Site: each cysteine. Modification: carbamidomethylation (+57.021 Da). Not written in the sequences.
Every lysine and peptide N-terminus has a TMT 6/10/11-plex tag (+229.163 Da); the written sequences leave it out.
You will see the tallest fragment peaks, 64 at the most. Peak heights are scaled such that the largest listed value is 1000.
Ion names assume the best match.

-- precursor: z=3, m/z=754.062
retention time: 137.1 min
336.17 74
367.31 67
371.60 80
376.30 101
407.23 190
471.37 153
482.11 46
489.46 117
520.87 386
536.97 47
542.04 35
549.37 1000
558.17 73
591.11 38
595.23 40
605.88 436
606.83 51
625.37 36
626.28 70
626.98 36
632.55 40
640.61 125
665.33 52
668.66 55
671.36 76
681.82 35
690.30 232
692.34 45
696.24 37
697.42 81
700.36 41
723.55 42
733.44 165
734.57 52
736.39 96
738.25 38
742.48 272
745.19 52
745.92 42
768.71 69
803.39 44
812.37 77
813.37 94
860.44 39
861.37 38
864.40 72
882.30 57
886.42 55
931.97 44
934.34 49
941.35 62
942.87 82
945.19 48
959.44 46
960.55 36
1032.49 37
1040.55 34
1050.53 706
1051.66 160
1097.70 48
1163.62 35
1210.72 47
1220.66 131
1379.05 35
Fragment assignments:
mz,ion
407.23,b7²⁺
471.37,b8²⁺
520.87,b9²⁺
549.37,b10²⁺
558.17,b4
605.88,b11²⁺
671.36,b5
690.30,b13²⁺
696.24,y7-H2O
742.48,b6
813.37,b7
864.40,y9-H2O
882.30,y9
1040.55,b9
1050.53,y11
1051.66,y11+i
1097.70,b10
1163.62,y12
1210.72,b11
1220.66,y13
Candidate sequences:
1. DAAALAAQVGLPAPAATSTSTM[+15.9949] (highly likely)
Modified residues: oxidation on M22 | Chemical formula: C93[13C]4H163N24[15N]O34S | Theoretical neutral mass: 2259.1620 Da | Explained intensity: 62% | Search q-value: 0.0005 | Species: Paratrimastix pyriformis | Precursor neutral mass: 2259.164 Da

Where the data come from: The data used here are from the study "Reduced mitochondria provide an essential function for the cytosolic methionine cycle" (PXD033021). The sample is from Paratrimastix pyriformis. The proteins had been digested by trypsin. Data were collected with CID fragmentation on Orbitrap Fusion. MS2 resolution: low (0.5 m/z tolerance).